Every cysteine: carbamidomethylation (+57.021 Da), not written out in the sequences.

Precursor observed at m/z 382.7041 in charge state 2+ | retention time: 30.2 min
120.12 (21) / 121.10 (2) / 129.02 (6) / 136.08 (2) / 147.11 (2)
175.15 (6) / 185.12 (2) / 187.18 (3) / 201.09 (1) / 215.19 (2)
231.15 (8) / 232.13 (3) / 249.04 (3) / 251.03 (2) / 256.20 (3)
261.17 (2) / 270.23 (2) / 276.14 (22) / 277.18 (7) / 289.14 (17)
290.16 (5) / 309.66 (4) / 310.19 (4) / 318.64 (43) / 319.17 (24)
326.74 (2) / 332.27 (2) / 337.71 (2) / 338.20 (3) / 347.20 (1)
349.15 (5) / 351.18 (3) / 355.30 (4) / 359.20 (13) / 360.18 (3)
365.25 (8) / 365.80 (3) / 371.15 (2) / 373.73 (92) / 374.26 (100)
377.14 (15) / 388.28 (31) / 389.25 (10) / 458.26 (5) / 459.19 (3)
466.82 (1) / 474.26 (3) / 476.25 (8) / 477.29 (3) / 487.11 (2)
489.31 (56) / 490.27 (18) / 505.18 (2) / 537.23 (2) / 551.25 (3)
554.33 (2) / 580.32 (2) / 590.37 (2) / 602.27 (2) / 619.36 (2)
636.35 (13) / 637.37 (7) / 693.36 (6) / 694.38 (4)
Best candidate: AGFTVNR
P(correct): 0.99
PTMs: none
Matched intensity: 63%
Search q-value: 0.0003
Organism: Prymnesium parvum
Neutral mass: 763.394 Da
Order not shown by the fragments: none
Peaks accounted for: imm. F = 120.12; b2 = 129.02; y1 = 175.15; b3 = 276.14; y2 = 289.14; y5 2+ = 318.64; a4 = 349.15; b4-H2O = 359.20; b4-H2O 13C = 360.18; precursor-H2O 2+ = 373.73; b4 = 377.14; y3 = 388.28; y3 13C = 389.25; b5-H2O = 458.26; b5 = 476.25; b5 13C = 477.29; y4 = 489.31; y4 13C = 490.27; b6 = 590.37; y5 = 636.35; y5 13C = 637.37; y6 = 693.36

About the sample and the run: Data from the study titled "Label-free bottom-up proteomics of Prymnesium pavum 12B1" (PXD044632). The origin of the sample is Prymnesium parvum. Recorded for this sample: strain: 12B1; material: lyophilized cell pellet; extract: tryptic peptides (urea/SDS lysate). Proteins were digested with trypsin. Mass spectrometer: Orbitrap Fusion. Fragmentation method: CID. Fragment tolerance: 0.5 m/z.